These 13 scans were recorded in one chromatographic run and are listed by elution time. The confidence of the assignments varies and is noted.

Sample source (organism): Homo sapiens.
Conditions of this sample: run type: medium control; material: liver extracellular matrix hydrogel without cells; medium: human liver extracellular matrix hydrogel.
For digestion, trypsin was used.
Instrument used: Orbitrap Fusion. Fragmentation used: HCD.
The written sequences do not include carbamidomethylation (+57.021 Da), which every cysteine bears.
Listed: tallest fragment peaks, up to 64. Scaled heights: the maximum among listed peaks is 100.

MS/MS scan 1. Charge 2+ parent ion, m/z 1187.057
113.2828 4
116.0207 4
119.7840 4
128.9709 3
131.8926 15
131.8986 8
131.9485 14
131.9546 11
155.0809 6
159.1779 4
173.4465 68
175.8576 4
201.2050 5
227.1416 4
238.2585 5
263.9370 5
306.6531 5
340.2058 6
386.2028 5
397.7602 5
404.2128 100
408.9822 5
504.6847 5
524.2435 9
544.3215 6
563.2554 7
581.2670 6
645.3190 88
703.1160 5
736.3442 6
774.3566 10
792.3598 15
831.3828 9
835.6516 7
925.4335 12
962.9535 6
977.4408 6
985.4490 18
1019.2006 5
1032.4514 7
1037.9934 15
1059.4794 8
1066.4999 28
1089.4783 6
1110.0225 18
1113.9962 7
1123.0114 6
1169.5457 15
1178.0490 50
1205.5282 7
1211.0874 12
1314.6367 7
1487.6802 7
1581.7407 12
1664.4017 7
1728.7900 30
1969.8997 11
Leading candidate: GPSGPQGPGGPP[Oxidation]GPKGNSGEP[Oxidation]GAP[Oxidation]GSK - leaning
Assignments: 404.2128 y4 | 645.3190 y7 | 774.3566 y8 | 831.3828 y9 | 1032.4514 y11 | 1089.4783 y12 | 1314.6367 y14 | 1581.7407 y17 | 925.4335 y21^2+ | 1037.9934 y23^2+ | 1066.4999 y24^2+ | 1110.0225 y25^2+ | 155.0809 b2 | 524.2435 b6 | 581.2670 b7 | 792.3598 b10 | 1059.4794 b13 | 1728.7900 b20 | 1969.8997 b23 | 985.4490 b23^2+ | 1113.9962 b26^2+ | 386.2028 y4-H2O | 563.2554 b7-H2O | 1178.0490 precursor-H2O^2+

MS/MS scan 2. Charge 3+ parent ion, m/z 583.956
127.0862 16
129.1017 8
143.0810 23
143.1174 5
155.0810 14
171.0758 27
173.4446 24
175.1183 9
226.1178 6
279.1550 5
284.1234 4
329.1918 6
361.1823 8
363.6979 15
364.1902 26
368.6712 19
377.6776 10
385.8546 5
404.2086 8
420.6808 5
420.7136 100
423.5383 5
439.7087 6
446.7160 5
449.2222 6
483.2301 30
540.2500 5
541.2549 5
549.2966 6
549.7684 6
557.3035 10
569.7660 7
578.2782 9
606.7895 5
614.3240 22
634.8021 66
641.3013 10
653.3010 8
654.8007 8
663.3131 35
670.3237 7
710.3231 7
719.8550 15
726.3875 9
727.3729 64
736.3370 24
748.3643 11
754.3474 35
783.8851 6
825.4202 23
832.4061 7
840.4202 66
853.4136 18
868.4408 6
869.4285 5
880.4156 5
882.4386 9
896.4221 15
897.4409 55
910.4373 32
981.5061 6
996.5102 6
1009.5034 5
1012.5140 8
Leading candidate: GPRGDP[Oxidation]GTVGP[Oxidation]P[Oxidation]GPVGER - leaning
Assignments: 175.1183 y1 | 361.1823 y3 | 557.3035 y5 | 279.1550 y5^2+ | 614.3240 y6 | 727.3729 y7 | 364.1902 y7^2+ | 840.4202 y8 | 420.7136 y8^2+ | 897.4409 y9 | 449.2222 y9^2+ | 996.5102 y10 | 155.0810 b2 | 483.2301 b5 | 653.3010 b7 | 754.3474 b8 | 377.6776 b8^2+ | 853.4136 b9 | 910.4373 b10 | 880.4156 y9-NH3 | 736.3370 b8-H2O | 368.6712 b8-H2O^2+ | 446.7160 b10-H2O^2+ | 127.0862 a2 | 825.4202 a9 | 882.4386 a10 | 578.2782 precursor-NH3^3+ | 143.0810 int P[Oxidation]G-CO | 171.0758 int P[Oxidation]G | 284.1234 int GP[Oxidation]P[Oxidation]

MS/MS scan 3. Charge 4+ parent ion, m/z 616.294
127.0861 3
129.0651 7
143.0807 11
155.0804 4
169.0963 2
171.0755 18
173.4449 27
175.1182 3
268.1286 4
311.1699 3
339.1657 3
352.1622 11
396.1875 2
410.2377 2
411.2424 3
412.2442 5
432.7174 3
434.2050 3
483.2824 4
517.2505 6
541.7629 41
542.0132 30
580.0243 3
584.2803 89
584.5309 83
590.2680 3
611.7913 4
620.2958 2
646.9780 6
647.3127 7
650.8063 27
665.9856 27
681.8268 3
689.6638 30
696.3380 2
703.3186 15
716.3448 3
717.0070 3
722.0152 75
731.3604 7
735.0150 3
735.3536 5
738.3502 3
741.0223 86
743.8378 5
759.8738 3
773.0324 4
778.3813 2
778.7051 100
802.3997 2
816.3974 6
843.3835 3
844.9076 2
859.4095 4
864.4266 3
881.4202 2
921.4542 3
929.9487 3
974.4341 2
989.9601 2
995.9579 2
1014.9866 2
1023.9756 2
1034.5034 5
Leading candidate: GAP[Oxidation]GPAGPRGAAGEP[Oxidation]GRDGVP[Oxidation]GGP[Oxidation]GMR - tentative or GAP[Oxidation]GPAGPRGAAGEP[Oxidation]GRDGVP[Oxidation]GGPGM[Oxidation]R - doubtful
Assignments under the best match: 175.1182 y1 | 590.2680 y6 | 703.3186 y7 | 352.1622 y7^2+ | 859.4095 y9 | 974.4341 y10 | 650.8063 y13^2+ | 434.2050 y13^3+ | 743.8378 y15^2+ | 843.3835 y18^2+ | 646.9780 y20^3+ | 665.9856 y21^3+ | 689.6638 y22^3+ | 722.0152 y23^3+ | 741.0223 y24^3+ | 778.7051 y25^3+ | 584.2803 y25^4+ | 129.0651 b2 | 396.1875 b5 | 989.9601 y21-NH3^2+ | 611.7913 precursor-H2O^4+ | 127.0861 int GP-CO | 143.0807 int AA | 155.0804 int GP | 169.0963 int PA | 171.0755 int P[Oxidation]G | 268.1286 int P[Oxidation]GP | 339.1657 int AP[Oxidation]GP | 584.5309 y25^4+ 13C | 647.3127 y20^3+ 13C

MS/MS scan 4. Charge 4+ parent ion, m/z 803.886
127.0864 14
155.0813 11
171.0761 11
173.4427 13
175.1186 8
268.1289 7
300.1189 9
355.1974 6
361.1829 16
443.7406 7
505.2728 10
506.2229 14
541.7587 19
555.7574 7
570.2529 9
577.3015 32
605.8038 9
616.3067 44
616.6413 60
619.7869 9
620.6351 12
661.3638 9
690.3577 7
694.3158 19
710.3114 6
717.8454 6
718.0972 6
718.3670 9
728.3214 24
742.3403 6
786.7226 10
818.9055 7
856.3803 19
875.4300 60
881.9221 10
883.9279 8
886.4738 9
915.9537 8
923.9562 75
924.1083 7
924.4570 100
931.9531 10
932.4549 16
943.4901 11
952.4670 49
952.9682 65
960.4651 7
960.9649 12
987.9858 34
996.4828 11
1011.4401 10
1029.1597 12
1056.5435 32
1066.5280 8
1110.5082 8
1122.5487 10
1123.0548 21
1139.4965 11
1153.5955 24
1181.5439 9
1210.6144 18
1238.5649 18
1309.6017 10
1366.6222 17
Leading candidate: unknown

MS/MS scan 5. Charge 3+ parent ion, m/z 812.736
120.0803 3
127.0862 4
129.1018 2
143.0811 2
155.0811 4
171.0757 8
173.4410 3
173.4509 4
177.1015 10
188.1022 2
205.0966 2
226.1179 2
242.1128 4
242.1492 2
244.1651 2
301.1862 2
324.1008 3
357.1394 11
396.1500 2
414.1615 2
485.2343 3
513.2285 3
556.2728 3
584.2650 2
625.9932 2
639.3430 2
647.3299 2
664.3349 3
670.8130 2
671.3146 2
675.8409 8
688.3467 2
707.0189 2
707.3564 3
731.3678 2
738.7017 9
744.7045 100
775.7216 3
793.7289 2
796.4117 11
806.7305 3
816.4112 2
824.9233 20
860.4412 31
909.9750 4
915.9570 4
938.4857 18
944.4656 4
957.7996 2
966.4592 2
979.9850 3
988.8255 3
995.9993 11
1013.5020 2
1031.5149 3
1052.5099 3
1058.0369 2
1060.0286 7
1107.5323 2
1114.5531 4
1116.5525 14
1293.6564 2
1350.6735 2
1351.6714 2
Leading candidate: GFP[Oxidation]GADGVAGP[Oxidation]KGPAGERGSP[Oxidation]GPAGPK - leaning
Assignments: 244.1651 y2 | 301.1862 y3 | 639.3430 y7 | 1293.6564 y14 | 647.3299 y14^2+ | 1350.6735 y15 | 675.8409 y15^2+ | 796.4117 y17^2+ | 824.9233 y18^2+ | 860.4412 y19^2+ | 909.9750 y20^2+ | 938.4857 y21^2+ | 995.9993 y22^2+ | 1031.5149 y23^2+ | 1060.0286 y24^2+ | 707.0189 y24^3+ | 1116.5525 y25^2+ | 744.7045 y25^3+ | 793.7289 y26^3+ | 205.0966 b2 | 129.1018 y1-H2O | 731.3678 y16-NH3^2+ | 816.4112 y18-NH3^2+ | 177.1015 a2 | 806.7305 precursor-H2O^3+ | 127.0862 int GP-CO | 143.0811 int P[Oxidation]G-CO | 155.0811 int GP | 171.0757 int P[Oxidation]G | 226.1179 int GPA | 242.1128 int P[Oxidation]GA | 242.1492 int P[Oxidation]K | 357.1394 int P[Oxidation]GAD | 414.1615 int P[Oxidation]GADG | 513.2285 int P[Oxidation]GADGV | 120.0803 Imm-F | 707.3564 y24^3+ 13C | 1351.6714 y15 13C

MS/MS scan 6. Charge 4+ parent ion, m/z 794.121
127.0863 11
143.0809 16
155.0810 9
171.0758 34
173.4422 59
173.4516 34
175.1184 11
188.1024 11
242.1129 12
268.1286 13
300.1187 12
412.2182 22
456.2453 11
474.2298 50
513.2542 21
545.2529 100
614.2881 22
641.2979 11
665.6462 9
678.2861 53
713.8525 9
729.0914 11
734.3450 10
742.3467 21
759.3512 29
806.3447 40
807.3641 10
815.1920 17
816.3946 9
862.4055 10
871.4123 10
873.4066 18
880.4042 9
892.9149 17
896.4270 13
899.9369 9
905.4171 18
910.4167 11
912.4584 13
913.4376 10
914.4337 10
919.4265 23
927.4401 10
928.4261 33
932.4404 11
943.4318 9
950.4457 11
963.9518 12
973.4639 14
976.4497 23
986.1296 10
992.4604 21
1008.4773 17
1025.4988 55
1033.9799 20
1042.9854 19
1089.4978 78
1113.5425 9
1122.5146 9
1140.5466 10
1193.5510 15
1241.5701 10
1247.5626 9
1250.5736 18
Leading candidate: GGAGP[Oxidation]P[Oxidation]GPEGGKGAAGPP[Oxidation]GPP[Oxidation]GAAGTP[Oxidation]GLQGM[Oxidation]P[Oxidation]GER - doubtful or GGAGPP[Oxidation]GP[Oxidation]EGGKGAAGPP[Oxidation]GPP[Oxidation]GAAGTP[Oxidation]GLQGM[Oxidation]P[Oxidation]GER - doubtful
Assignments under the best match: 175.1184 y1 | 474.2298 y4 | 678.2861 y6 | 806.3447 y7 | 919.4265 y8 | 976.4497 y9 | 1089.4978 y10 | 545.2529 y10^2+ | 1247.5626 y12 | 1122.5146 b14 | 1193.5510 b15 | 1250.5736 b16 | 759.3512 b19^2+ | 892.9149 b22^2+ | 928.4261 b23^2+ | 963.9518 b24^2+ | 992.4604 b25^2+ | 1042.9854 b26^2+ | 614.2881 y6-CH4SO | 742.3467 y7-CH4SO | 1025.4988 y10-CH4SO | 513.2542 y10-CH4SO^2+ | 1033.9799 b26-H2O^2+ | 127.0863 int GP-CO | 143.0809 int AA | 155.0810 int GP | 171.0758 int GP[Oxidation] | 242.1129 int AGP[Oxidation] | 268.1286 int P[Oxidation]GP | 300.1187 int P[Oxidation]GE | 412.2182 int P[Oxidation]GLQ

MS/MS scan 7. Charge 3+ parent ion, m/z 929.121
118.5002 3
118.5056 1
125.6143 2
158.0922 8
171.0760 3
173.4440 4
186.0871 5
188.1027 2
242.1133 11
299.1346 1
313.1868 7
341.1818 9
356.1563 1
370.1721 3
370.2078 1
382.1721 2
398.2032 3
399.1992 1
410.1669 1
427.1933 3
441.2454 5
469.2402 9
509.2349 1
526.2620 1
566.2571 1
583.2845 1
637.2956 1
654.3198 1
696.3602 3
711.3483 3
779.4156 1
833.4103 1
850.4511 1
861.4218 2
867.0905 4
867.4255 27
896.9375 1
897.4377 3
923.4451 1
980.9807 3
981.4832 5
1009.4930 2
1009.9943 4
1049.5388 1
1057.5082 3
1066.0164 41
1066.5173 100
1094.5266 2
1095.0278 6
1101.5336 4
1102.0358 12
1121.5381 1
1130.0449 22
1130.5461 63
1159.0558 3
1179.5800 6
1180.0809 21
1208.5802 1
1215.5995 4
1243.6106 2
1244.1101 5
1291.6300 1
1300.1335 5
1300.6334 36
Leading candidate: NALFCLDSAWKSAKEGSQGSHVYTK isolated at M+1 - tentative
Assignments: 696.3602 y13^2+ | 896.9375 y16^2+ | 1243.6106 y22^2+ | 1300.1335 y23^2+ | 867.0905 y23^3+ | 186.0871 b2 | 861.4218 b15^2+ | 1291.6300 y23-NH3^2+ | 158.0922 a2 | 867.4255 y23^3+ 13C | 897.4377 y16^2+ 13C | 1244.1101 y22^2+ 13C | 1300.6334 y23^2+ 13C

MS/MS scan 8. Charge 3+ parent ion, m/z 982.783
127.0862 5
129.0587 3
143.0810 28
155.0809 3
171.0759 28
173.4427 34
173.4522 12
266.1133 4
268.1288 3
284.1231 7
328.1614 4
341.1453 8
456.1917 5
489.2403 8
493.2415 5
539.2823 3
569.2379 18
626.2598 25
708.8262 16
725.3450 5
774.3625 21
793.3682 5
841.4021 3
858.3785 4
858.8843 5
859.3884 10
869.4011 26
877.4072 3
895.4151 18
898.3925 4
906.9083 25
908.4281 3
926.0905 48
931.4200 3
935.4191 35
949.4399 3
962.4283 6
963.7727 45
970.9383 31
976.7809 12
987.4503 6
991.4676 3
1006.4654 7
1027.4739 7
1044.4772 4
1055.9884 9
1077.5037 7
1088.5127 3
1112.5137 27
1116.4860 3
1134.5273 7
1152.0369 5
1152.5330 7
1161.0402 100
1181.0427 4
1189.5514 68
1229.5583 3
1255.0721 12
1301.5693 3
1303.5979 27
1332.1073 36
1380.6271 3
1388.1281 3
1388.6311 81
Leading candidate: GP[Oxidation]P[Oxidation]GPMGPP[Oxidation]GLAGPP[Oxidation]GESGREGAP[Oxidation]GAEGSP[Oxidation]GR - leaning
Assignments: 489.2403 y5 | 859.3884 y9 | 987.4503 y11 | 1116.4860 y12 | 708.8262 y15^2+ | 858.3785 y18^2+ | 906.9083 y19^2+ | 935.4191 y20^2+ | 970.9383 y21^2+ | 1027.4739 y22^2+ | 1055.9884 y23^2+ | 1112.5137 y24^2+ | 1161.0402 y25^2+ | 1189.5514 y26^2+ | 1255.0721 y27^2+ | 1303.5979 y28^2+ | 1332.1073 y29^2+ | 1388.6311 y30^2+ | 926.0905 y30^3+ | 963.7727 y31^3+ | 171.0759 b2 | 284.1231 b3 | 341.1453 b4 | 569.2379 b6 | 626.2598 b7 | 1006.4654 b11 | 1077.5037 b12 | 1134.5273 b13 | 1044.4772 b23^2+ | 1229.5583 b27^2+ | 1301.5693 b29^2+ | 328.1614 y3-NH3 | 898.3925 y19-NH3^2+ | 962.4283 y21-NH3^2+ | 1152.0369 y25-H2O^2+ | 1152.5330 y25-NH3^2+ | 1181.0427 y26-NH3^2+ | 266.1133 b3-H2O | 143.0810 a2 | 976.7809 precursor-H2O^3+ | 127.0862 int GP-CO | 155.0809 int GP | 268.1288 int P[Oxidation]GP | 456.1917 int P[Oxidation]GPMG | 858.8843 y18^2+ 13C

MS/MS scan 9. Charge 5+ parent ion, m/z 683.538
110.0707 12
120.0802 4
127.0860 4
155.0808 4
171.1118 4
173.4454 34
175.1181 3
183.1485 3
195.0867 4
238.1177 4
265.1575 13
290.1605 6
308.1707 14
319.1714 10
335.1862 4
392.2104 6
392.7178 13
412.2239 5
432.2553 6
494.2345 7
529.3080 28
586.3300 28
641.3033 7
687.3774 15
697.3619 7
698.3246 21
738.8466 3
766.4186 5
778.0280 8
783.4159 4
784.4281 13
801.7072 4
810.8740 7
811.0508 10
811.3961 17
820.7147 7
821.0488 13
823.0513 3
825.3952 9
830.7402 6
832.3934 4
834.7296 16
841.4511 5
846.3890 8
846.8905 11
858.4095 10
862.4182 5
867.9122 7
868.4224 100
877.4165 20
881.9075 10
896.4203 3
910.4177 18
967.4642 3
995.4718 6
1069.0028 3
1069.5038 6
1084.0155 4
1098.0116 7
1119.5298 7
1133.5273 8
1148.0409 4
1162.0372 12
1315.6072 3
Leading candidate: GLHGEFGLP[Oxidation]GP[Oxidation]AGP[Oxidation]RGERGPP[Oxidation]GESGAAGPTGPIGSR - doubtful or GLHGEFGLP[Oxidation]GPAGP[Oxidation]RGERGP[Oxidation]P[Oxidation]GESGAAGPTGPIGSR - doubtful or GLHGEFGLP[Oxidation]GP[Oxidation]AGPRGERGP[Oxidation]P[Oxidation]GESGAAGPTGPIGSR - doubtful
Assignments under the best match: 175.1181 y1 | 319.1714 y3 | 432.2553 y4 | 529.3080 y5 | 265.1575 y5^2+ | 586.3300 y6 | 687.3774 y7 | 784.4281 y8 | 392.7178 y8^2+ | 841.4511 y9 | 830.7402 y27^3+ | 868.4224 y28^3+ | 171.1118 b2 | 308.1707 b3 | 494.2345 b5 | 641.3033 b6 | 698.3246 b7 | 811.0508 b25^3+ | 834.7296 b26^3+ | 858.4095 b27^3+ | 1315.6072 b28^2+ | 877.4165 b28^3+ | 335.1862 y7-H2O^2+ | 766.4186 y8-H2O | 412.2239 y9-H2O^2+ | 290.1605 b3-H2O | 127.0860 int GP-CO | 155.0808 int GP | 195.0867 int HG | 110.0707 Imm-H | 120.0802 Imm-F

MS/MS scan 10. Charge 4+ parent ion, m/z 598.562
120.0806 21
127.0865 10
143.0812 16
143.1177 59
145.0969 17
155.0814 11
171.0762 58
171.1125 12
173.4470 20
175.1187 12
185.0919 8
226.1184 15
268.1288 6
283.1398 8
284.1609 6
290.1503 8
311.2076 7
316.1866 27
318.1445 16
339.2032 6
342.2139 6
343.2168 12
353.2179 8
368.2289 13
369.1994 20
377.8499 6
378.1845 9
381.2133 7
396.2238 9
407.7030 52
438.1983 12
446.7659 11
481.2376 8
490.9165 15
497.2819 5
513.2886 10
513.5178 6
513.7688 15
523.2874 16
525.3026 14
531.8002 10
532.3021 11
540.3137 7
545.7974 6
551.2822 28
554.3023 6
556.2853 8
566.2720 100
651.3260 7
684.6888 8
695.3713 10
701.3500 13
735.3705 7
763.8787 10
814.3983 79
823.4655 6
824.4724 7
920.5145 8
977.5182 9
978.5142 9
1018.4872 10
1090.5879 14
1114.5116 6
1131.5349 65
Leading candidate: GLP[Oxidation]GP[Oxidation]P[Oxidation]GIKGPAGIP[Oxidation]GFP[Oxidation]GM[Oxidation]KGHR - leaning
Assignments: 175.1187 y1 | 369.1994 y3 | 701.3500 y6 | 814.3983 y7 | 407.7030 y7^2+ | 481.2376 y8^2+ | 1018.4872 y9 | 1131.5349 y10 | 566.2720 y10^2+ | 377.8499 y10^3+ | 651.3260 y12^2+ | 735.3705 y14^2+ | 763.8787 y15^2+ | 171.1125 b2 | 284.1609 b3 | 1090.5879 b12 | 545.7974 b12^2+ | 1114.5116 y10-NH3 | 143.1177 a2 | 127.0865 int GP-CO | 143.0812 int P[Oxidation]G-CO | 155.0814 int GP | 171.0762 int P[Oxidation]G | 226.1184 int GPA | 283.1398 int GPAG | 318.1445 int P[Oxidation]GF | 339.2032 int PAGI | 525.3026 int P[Oxidation]P[Oxidation]GIK | 120.0806 Imm-F

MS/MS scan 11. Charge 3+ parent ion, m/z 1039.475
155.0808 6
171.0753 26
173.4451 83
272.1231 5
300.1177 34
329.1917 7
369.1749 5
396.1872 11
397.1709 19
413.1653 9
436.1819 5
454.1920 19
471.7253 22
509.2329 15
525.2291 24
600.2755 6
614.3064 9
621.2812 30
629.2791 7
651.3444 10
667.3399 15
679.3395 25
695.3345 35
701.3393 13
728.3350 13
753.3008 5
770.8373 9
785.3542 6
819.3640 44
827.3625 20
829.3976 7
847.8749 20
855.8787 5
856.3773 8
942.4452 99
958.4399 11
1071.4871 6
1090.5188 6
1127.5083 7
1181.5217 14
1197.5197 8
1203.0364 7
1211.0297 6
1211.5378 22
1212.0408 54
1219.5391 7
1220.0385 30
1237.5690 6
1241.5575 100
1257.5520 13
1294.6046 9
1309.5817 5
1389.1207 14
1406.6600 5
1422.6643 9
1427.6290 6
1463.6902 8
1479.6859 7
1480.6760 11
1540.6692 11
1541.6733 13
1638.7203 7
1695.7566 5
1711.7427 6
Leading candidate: GLP[Oxidation]GPP[Oxidation]GAP[Oxidation]GP[Oxidation]QGFQGPP[Oxidation]GEP[Oxidation]GEP[Oxidation]GASGPMGPR - tentative
Assignments: 329.1917 y3 | 614.3064 y6 | 701.3393 y7 | 829.3976 y9 | 942.4452 y10 | 471.7253 y10^2+ | 1071.4871 y11 | 1241.5575 y13 | 621.2812 y13^2+ | 1427.6290 y15 | 1540.6692 y16 | 770.8373 y16^2+ | 819.3640 y17^2+ | 847.8749 y18^2+ | 1219.5391 y25^2+ | 679.3395 b8 | 1090.5188 b12 | 1294.6046 b14 | 1422.6643 b15 | 1479.6859 b16 | 1211.0297 y25-NH3^2+ | 651.3444 a8 | 155.0808 int GP | 171.0753 int P[Oxidation]G | 300.1177 int P[Oxidation]GE | 396.1872 int QGPP[Oxidation] | 397.1709 int PP[Oxidation]GE | 413.1653 int P[Oxidation]GEP[Oxidation] | 509.2329 int P[Oxidation]GPP[Oxidation]GA | 525.2291 int P[Oxidation]GAP[Oxidation]GP[Oxidation] | 1541.6733 y16 13C

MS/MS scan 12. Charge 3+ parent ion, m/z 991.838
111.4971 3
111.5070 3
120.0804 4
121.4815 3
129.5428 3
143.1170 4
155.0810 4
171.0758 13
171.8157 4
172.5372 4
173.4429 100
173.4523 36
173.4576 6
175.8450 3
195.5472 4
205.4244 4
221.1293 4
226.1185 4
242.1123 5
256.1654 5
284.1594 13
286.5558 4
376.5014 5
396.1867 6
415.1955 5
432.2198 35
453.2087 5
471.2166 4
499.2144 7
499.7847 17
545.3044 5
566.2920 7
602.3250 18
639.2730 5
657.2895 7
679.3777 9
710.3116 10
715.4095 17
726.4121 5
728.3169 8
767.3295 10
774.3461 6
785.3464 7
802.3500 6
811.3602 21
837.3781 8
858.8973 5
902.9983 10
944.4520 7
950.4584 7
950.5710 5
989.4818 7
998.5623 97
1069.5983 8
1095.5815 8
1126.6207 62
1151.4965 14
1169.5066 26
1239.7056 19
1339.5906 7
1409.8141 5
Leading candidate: GPSGEAGTAGP[Oxidation]P[Oxidation]GTP[Oxidation]GPQGLLGAP[Oxidation]GILGLP[Oxidation]GSR - leaning
Assignments: 432.2198 y4 | 545.3044 y5 | 602.3250 y6 | 715.4095 y7 | 998.5623 y10 | 499.7847 y10^2+ | 1069.5983 y11 | 1126.6207 y12 | 1239.7056 y13 | 1409.8141 y15 | 902.9983 y19^2+ | 155.0810 b2 | 242.1123 b3 | 499.2144 b6 | 657.2895 b8 | 728.3169 b9 | 785.3464 b10 | 1169.5066 b14 | 415.1955 y4-NH3 | 639.2730 b8-H2O | 710.3116 b9-H2O | 767.3295 b10-H2O | 1151.4965 b14-H2O | 471.2166 a6 | 171.0758 int GP[Oxidation] | 226.1185 int PQ | 284.1594 int P[Oxidation]GI | 396.1867 int P[Oxidation]GPQ | 453.2087 int P[Oxidation]GPQG | 566.2920 int P[Oxidation]GPQGL

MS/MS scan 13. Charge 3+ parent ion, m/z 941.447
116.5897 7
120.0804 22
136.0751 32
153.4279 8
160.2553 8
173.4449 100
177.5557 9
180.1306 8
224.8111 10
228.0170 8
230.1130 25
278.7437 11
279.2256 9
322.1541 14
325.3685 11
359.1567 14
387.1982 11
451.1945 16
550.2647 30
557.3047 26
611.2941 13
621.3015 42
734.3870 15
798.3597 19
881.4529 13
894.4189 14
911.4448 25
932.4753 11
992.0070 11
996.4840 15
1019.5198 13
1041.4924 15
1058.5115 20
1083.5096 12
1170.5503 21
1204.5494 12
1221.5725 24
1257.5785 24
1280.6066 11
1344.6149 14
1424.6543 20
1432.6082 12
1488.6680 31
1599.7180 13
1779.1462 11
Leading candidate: TQEPDNLLFYLGSSTASDFLAVEM[Oxidation]R isolated at M+2 - fairly confident
Elemental formula: C124H190N30O43S
Share of listed intensity explained: 54%
Assignments: 322.1541 y2 | 451.1945 y3 | 550.2647 y4 | 621.3015 y5 | 734.3870 y6 | 881.4529 y7 | 996.4840 y8 | 1083.5096 y9 | 230.1130 b2 | 359.1567 b3 | 798.3597 b7 | 911.4448 b8 | 1058.5115 b9 | 1221.5725 b10 | 387.1982 y3-CH4SO | 557.3047 y5-CH4SO | 932.4753 y8-CH4SO | 1019.5198 y9-CH4SO | 894.4189 b8-NH3 | 1041.4924 b9-NH3 | 1204.5494 b10-NH3 | 120.0804 Imm-F | 136.0751 Imm-Y